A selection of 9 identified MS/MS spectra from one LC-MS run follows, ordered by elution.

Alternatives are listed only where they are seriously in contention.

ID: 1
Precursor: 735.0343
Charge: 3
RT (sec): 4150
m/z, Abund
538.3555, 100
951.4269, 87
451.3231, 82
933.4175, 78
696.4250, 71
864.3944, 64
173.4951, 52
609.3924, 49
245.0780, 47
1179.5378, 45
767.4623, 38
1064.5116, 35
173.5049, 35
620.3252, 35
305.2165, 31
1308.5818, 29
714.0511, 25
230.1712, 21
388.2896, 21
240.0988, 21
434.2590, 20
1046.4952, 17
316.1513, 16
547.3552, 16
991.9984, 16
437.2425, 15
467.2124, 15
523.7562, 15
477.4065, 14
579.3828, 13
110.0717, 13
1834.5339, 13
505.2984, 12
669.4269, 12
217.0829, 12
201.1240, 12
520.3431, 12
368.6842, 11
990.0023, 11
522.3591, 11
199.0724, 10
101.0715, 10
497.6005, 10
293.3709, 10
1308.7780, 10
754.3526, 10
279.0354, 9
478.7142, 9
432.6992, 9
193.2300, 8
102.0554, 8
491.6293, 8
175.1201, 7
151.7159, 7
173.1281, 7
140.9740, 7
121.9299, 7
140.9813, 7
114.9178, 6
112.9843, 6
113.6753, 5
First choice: (+304.21)-EADDESLDEQASASK(+304.21)
How sure: 99%
Modified residues: a TMTpro tag on the N-terminus and a TMTpro tag on K15 | Error: +1.2 ppm
Fragment assignments:
| m/z | ion |
|---|---|
| 451.32 | y1 |
| 538.36 | y2 |
| 609.39 | y3 |
| 696.43 | y4 |
| 767.46 | y5 |
| 434.26 | b1 |
| 505.30 | b2 |
| 620.33 | b3 |
| 864.39 | b5 |
| 951.43 | b6 |
| 1064.51 | b7 |
| 1179.54 | b8 |
| 1308.58 | b9 |
| 520.34 | y2-H2O |
| 933.42 | b6-H2O |
| 1046.50 | b7-H2O |
| 173.13 | int(SL-CO) |
| 199.07 | int(ES-H2O) |
| 201.12 | int(SL) |
| 217.08 | int(ES) |
| 245.08 | int(DE) |
| 316.15 | int(SLD) |
| 101.07 | Q immonium |
| 102.06 | E immonium |
| 305.22 | intact tag |

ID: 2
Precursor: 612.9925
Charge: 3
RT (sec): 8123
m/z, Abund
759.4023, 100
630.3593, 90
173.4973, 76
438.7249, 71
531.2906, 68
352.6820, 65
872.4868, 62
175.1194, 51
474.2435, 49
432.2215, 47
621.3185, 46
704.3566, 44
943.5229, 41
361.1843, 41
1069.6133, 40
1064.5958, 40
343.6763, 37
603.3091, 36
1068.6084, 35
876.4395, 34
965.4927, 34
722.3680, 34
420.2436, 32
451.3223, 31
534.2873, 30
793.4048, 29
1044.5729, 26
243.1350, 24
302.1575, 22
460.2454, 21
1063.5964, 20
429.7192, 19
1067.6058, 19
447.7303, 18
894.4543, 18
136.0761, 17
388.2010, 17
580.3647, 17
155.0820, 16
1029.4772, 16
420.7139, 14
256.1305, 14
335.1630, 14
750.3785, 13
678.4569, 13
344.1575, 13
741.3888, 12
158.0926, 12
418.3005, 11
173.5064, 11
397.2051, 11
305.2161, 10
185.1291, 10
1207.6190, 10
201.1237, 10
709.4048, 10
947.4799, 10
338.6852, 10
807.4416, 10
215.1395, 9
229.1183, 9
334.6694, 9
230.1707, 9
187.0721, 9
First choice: (+304.21)-DNSTATALEVVAGER
How sure: 99%
Modified residues: a TMTpro tag on the N-terminus | Error: +0.4 ppm
Fragment assignments:
| m/z | ion |
|---|---|
| 175.12 | y1 |
| 361.18 | y3 |
| 432.22 | y4 |
| 531.29 | y5 |
| 630.36 | y6 |
| 759.40 | y7 |
| 872.49 | y8 |
| 943.52 | y9 |
| 1044.57 | y10 |
| 420.24 | b1 |
| 534.29 | b2 |
| 621.32 | b3 |
| 722.37 | b4 |
| 793.40 | b5 |
| 894.45 | b6 |
| 965.49 | b7 |
| 1207.62 | b9 |
| 158.09 | y1-NH3 |
| 344.16 | y3-NH3 |
| 741.39 | y7-H2O |
| 603.31 | b3-H2O |
| 704.36 | b4-H2O |
| 876.44 | b6-H2O |
| 947.48 | b7-H2O |
| 185.13 | int(AL) |
| 187.07 | int(GE) |
| 201.12 | int(EV-CO) |
| 215.14 | int(LE-CO) |
| 229.12 | int(EV) |
| 243.14 | int(LE) |
| 305.22 | intact tag |

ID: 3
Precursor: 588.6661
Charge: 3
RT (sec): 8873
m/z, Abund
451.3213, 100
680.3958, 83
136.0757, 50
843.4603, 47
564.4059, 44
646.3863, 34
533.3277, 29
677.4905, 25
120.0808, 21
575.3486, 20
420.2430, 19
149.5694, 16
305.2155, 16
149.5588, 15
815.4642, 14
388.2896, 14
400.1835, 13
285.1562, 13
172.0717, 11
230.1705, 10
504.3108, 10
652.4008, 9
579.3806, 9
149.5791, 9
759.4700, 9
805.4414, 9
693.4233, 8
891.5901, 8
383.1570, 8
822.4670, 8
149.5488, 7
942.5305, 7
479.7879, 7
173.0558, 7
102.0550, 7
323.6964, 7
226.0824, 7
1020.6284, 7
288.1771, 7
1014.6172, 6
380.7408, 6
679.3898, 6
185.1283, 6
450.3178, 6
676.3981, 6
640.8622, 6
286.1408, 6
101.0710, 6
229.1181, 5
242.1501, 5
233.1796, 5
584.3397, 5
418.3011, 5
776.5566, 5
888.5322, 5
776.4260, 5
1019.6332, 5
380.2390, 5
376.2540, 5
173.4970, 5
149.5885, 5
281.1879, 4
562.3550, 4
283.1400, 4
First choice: (+304.21)-DIFYVENQK(+304.21)
How sure: 99%
Modified residues: a TMTpro tag on the N-terminus and a TMTpro tag on K9 | Error: +0.8 ppm
Fragment assignments:
| m/z | ion |
|---|---|
| 451.32 | y1 |
| 579.38 | y2 |
| 693.42 | y3 |
| 822.47 | y4 |
| 420.24 | b1 |
| 533.33 | b2 |
| 680.40 | b3 |
| 843.46 | b4 |
| 942.53 | b5 |
| 562.36 | y2-NH3 |
| 676.40 | y3-NH3 |
| 805.44 | y4-NH3 |
| 652.40 | a3 |
| 815.46 | a4 |
| 229.12 | int(VE) |
| 101.07 | Q immonium |
| 102.06 | E immonium |
| 120.08 | F immonium |
| 136.08 | Y immonium |
| 305.22 | intact tag |

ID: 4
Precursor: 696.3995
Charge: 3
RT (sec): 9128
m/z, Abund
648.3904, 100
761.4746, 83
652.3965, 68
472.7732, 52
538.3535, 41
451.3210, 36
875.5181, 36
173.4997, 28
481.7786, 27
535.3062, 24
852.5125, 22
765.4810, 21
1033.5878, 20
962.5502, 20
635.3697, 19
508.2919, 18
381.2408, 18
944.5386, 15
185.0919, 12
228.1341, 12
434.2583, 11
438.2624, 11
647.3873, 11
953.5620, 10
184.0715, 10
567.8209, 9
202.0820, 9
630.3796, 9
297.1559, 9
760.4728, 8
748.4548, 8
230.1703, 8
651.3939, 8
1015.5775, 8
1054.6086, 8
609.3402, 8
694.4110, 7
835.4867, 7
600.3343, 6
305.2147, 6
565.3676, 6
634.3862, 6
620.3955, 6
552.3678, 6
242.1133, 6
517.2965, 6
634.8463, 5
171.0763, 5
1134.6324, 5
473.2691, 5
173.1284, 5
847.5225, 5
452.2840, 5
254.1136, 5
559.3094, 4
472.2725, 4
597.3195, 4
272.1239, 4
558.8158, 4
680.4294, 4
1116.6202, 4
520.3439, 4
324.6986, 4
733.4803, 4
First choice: (+304.21)-ETLLNSATTSLNSK(+304.21)
How sure: 99%
Modified residues: a TMTpro tag on the N-terminus and a TMTpro tag on K14 | Error: -0.0 ppm
Fragment assignments:
| m/z | ion |
|---|---|
| 451.32 | y1 |
| 538.35 | y2 |
| 652.40 | y3 |
| 765.48 | y4 |
| 852.51 | y5 |
| 953.56 | y6 |
| 1054.61 | y7 |
| 434.26 | b1 |
| 535.31 | b2 |
| 648.39 | b3 |
| 761.47 | b4 |
| 875.52 | b5 |
| 962.55 | b6 |
| 1033.59 | b7 |
| 1134.63 | b8 |
| 520.34 | y2-H2O |
| 634.39 | y3-H2O |
| 635.37 | y3-NH3 |
| 748.45 | y4-NH3 |
| 835.49 | y5-NH3 |
| 517.30 | b2-H2O |
| 630.38 | b3-H2O |
| 944.54 | b6-H2O |
| 1015.58 | b7-H2O |
| 1116.62 | b8-H2O |
| 620.40 | a3 |
| 733.48 | a4 |
| 847.52 | a5 |
| 184.07 | int(NS-H2O) |
| 202.08 | int(NS) |
| 228.13 | int(LN) |
| 305.21 | intact tag |

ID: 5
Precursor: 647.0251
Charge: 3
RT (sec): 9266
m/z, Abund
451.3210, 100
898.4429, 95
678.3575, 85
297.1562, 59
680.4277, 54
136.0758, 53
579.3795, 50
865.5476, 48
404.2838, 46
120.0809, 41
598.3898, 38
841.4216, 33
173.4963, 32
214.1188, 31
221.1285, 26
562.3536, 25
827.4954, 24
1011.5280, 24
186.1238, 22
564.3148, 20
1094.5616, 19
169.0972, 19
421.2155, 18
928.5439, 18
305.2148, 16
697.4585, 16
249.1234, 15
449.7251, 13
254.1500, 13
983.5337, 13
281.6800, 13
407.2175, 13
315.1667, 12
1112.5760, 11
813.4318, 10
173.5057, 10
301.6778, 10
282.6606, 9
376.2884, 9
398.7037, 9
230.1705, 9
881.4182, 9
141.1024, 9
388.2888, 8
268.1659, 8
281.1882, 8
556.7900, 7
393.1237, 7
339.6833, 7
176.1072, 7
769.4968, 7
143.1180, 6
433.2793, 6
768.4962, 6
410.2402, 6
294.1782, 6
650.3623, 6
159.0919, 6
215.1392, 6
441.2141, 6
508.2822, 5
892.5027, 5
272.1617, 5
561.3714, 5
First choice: (+304.21)-VC(+57.02)NYGLTFTQK(+304.21)
How sure: 99%
Modified residues: a TMTpro tag on the N-terminus, carbamidomethylation on C2 and a TMTpro tag on K11 | Error: +0.2 ppm
Fragment assignments:
| m/z | ion |
|---|---|
| 451.32 | y1 |
| 579.38 | y2 |
| 680.43 | y3 |
| 827.50 | y4 |
| 928.54 | y5 |
| 404.28 | b1 |
| 564.31 | b2 |
| 678.36 | b3 |
| 841.42 | b4 |
| 898.44 | b5 |
| 1011.53 | b6 |
| 1112.58 | b7 |
| 561.37 | y2-H2O |
| 562.35 | y2-NH3 |
| 281.68 | y2-NH3++ |
| 881.42 | b5-NH3 |
| 1094.56 | b7-H2O |
| 376.29 | a1 |
| 650.36 | a3 |
| 813.43 | a4 |
| 983.53 | a6 |
| 215.14 | int(LT) |
| 221.13 | int(TF-CO) |
| 249.12 | int(TF) |
| 254.15 | int(GLT-H2O) |
| 272.16 | int(GLT) |
| 120.08 | F immonium |
| 136.08 | Y immonium |
| 305.21 | intact tag |

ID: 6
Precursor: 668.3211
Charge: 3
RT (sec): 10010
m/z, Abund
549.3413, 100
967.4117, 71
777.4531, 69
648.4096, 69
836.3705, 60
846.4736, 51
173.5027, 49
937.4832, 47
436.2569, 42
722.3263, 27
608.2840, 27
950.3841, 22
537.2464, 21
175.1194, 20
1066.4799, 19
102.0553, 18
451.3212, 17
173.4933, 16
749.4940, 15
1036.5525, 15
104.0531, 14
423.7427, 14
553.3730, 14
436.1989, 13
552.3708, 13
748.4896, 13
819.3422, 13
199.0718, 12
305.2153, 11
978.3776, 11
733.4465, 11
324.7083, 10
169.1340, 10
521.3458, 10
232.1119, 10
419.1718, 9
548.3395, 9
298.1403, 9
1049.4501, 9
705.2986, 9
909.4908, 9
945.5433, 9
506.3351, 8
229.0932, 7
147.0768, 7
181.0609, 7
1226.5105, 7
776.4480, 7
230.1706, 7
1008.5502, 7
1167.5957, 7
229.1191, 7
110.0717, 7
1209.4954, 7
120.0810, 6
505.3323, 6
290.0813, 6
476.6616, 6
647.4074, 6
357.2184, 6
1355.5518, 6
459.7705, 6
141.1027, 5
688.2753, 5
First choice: (+304.21)-MIVEC(+57.02)VMNNATC(+57.02)TR
How sure: 99%
Modified residues: a TMTpro tag on the N-terminus, carbamidomethylation on C5 and carbamidomethylation on C12 | Error: -0.7 ppm
Fragment assignments:
| m/z | ion |
|---|---|
| 175.12 | y1 |
| 436.20 | y3 |
| 537.25 | y4 |
| 608.28 | y5 |
| 722.33 | y6 |
| 836.37 | y7 |
| 967.41 | y8 |
| 1066.48 | y9 |
| 1226.51 | y10 |
| 1355.55 | y11 |
| 436.26 | b1 |
| 549.34 | b2 |
| 648.41 | b3 |
| 777.45 | b4 |
| 937.48 | b5 |
| 1036.55 | b6 |
| 1167.60 | b7 |
| 419.17 | y3-NH3 |
| 705.30 | y6-NH3 |
| 819.34 | y7-NH3 |
| 950.38 | y8-NH3 |
| 1049.45 | y9-NH3 |
| 1209.50 | y10-NH3 |
| 521.35 | a2 |
| 909.49 | a5 |
| 229.09 | int(NN) |
| 229.12 | int(VE) |
| 290.08 | int(EC(+57.02)) |
| 102.06 | E immonium |
| 104.05 | M immonium |
| 305.22 | intact tag |

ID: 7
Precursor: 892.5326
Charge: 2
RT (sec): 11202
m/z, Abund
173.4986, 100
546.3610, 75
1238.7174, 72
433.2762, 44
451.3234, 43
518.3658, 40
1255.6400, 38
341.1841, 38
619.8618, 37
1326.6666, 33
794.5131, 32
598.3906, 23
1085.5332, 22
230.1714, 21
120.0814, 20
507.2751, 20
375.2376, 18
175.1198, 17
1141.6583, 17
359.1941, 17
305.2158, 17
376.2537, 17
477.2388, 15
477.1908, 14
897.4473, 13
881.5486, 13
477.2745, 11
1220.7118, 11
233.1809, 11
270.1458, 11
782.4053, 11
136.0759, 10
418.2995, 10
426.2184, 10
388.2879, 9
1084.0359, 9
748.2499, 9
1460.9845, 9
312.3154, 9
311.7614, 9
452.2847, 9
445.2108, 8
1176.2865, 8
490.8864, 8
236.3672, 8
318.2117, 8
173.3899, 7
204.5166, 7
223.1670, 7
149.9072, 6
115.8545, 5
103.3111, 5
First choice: (+304.21)-AGLPPYSPVFK(+304.21)
How sure: 99%
Modified residues: a TMTpro tag on the N-terminus and a TMTpro tag on K11 | Error: -1.3 ppm
Fragment assignments:
| m/z | ion |
|---|---|
| 451.32 | y1 |
| 598.39 | y2 |
| 794.51 | y4 |
| 881.55 | y5 |
| 1141.66 | y7 |
| 1238.72 | y8 |
| 619.86 | y8++ |
| 376.25 | b1 |
| 433.28 | b2 |
| 546.36 | b3 |
| 1220.71 | y8-H2O |
| 518.37 | a3 |
| 445.21 | int(PPYS) |
| 120.08 | F immonium |
| 136.08 | Y immonium |
| 305.22 | intact tag |

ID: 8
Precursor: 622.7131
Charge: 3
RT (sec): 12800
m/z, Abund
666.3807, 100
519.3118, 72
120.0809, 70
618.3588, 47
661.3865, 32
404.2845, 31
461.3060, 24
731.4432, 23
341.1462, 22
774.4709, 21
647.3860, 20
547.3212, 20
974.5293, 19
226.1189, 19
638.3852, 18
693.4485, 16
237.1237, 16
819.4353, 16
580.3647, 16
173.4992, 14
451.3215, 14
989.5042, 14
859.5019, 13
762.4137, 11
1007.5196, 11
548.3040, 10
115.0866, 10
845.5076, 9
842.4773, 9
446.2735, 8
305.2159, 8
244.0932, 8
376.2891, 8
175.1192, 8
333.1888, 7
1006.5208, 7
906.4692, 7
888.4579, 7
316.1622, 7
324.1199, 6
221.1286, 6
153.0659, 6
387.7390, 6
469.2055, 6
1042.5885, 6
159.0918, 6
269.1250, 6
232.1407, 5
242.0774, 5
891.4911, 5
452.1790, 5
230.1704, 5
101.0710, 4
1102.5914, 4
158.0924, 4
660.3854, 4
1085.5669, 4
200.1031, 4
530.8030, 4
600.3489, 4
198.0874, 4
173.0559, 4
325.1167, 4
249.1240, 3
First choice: (+304.21)-DQLIAQSLLEK(+304.21)
How sure: 90%
Modified residues: a TMTpro tag on the N-terminus and a TMTpro tag on K11 | Error: +3.0 ppm
Fragment assignments:
| m/z | ion |
|---|---|
| 451.32 | y1 |
| 580.36 | y2 |
| 693.45 | y3 |
| 548.30 | b2 |
| 661.39 | b3 |
| 774.47 | b4 |
| 845.51 | b5 |
| 1042.59 | b7-H2O |
| 101.07 | Q immonium |
| 305.22 | intact tag |
Looks chimeric with: (+304.21)-VDFPQDQLATLTGR, charge 3, m/z 622.34; its peaks: y1 175.12, y2 232.14, y3 333.19, y4 446.27, b2 519.31, y5 547.32, y6 618.36, b3 666.38, y7 731.44, y8 859.50, b5 891.49, y9 974.53, b6 1006.52, y10 1102.59

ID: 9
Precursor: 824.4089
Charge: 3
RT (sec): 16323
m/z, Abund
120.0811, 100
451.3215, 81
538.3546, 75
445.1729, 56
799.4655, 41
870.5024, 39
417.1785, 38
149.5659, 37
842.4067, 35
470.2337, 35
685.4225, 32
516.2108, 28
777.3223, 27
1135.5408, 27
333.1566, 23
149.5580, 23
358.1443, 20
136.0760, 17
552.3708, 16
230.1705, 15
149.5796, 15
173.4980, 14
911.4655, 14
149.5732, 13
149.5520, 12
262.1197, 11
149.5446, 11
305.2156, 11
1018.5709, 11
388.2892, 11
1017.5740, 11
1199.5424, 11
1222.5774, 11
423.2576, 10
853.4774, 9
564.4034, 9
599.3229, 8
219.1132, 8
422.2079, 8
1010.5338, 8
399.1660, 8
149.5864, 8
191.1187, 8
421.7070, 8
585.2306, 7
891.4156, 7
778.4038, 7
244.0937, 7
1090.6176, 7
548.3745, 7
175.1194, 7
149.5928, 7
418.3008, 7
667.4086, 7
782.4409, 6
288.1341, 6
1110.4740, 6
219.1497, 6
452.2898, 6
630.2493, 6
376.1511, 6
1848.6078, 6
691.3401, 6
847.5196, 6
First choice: (+304.21)-FM(+15.99)QDPM(+15.99)EVFVDDETK(+304.21)
How sure: 90%
Modified residues: a TMTpro tag on the N-terminus, oxidation on M2, oxidation on M6 and a TMTpro tag on K15 | Error: +6.3 ppm
Fragment assignments:
| m/z | ion |
|---|---|
| 451.32 | y1 |
| 552.37 | y2 |
| 911.47 | y5 |
| 1010.53 | y6 |
| 452.29 | b1 |
| 599.32 | b2 |
| 842.41 | b4 |
| 778.40 | b4-CH4SO |
| 120.08 | F immonium |
| 305.22 | intact tag |

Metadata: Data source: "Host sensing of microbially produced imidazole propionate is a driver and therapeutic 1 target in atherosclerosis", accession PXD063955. The sample was sourced from Mus musculus. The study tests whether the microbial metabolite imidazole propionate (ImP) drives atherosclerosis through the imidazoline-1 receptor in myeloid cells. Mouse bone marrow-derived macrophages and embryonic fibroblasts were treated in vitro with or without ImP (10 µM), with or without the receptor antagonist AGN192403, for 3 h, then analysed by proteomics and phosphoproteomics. Enzyme used for proteolysis: trypsin. Instrument and fragmentation method: Orbitrap Fusion, HCD.